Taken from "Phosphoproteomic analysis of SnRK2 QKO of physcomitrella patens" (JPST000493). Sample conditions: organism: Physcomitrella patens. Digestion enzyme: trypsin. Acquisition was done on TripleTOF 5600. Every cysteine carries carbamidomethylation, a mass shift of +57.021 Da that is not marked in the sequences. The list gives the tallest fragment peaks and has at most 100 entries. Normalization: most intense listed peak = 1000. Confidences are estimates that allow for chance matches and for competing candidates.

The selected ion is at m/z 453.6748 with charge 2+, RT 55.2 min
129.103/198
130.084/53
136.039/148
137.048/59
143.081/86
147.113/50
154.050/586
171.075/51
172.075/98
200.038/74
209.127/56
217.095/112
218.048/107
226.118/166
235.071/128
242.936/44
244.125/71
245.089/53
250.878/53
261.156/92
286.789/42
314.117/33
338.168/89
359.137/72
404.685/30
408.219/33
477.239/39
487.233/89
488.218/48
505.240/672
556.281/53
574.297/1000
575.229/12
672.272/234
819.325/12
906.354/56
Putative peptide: SM[+15.9949]PS[+79.9663]FNK
How sure: 99%
Formula: C35H56N9O15PS | Bond coverage: 6 of 6 | Observed mass: 905.335 Da | Order not shown by the fragments: none
Identified fragments: y1-H2O+ = 129.10; y1-NH3+ = 130.08; y1+ = 147.11; b2-CH4SO+ = 171.08; b2+ = 235.07; y2-NH3+ = 244.13; y2+ = 261.16; b3-H2O+ = 314.12; precursor-H3PO4++ = 404.69; y3+ = 408.22; y4-H3PO4+ = 477.24; y5-H3PO4+ = 574.30; y4+ = 575.23; y5+ = 672.27; y6+ = 819.33